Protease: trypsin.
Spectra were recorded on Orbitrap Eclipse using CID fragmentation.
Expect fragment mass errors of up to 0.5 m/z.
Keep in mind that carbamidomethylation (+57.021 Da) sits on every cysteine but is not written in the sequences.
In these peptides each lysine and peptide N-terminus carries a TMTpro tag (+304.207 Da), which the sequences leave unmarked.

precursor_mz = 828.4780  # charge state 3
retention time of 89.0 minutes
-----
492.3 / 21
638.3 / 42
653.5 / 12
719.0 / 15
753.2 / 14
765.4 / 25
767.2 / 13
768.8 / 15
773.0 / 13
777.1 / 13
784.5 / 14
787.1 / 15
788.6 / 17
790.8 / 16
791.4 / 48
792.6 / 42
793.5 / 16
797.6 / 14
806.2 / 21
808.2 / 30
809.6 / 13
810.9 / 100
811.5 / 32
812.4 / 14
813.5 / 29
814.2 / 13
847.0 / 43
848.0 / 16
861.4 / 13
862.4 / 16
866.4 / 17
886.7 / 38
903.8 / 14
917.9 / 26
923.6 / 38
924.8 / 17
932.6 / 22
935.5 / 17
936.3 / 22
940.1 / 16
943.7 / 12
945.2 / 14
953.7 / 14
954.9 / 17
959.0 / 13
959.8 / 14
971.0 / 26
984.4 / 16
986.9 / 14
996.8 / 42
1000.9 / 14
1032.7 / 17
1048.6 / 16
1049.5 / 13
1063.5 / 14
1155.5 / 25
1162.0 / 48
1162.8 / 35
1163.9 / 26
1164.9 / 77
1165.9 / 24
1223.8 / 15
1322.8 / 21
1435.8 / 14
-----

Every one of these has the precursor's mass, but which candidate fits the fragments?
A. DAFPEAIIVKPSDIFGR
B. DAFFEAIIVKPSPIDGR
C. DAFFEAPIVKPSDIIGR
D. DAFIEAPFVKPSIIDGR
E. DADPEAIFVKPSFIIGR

The answer is A, DAFPEAIIVKPSDIFGR.

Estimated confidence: very high
Assigned peaks: y4 (492.3) | b3 (638.3) | y7 (791.4) | y12 2+ (810.9) | b10 2+ (847.0) | b11-H2O 2+ (886.7) | y14 2+ (923.6) | b6 (935.5) | b13 2+ or y15 2+ (996.8) | y16 2+ (1032.7) | b7 (1048.6) | b16 2+ (1155.5) | y8 (1223.8) | y9 (1322.8) | y10 (1435.8)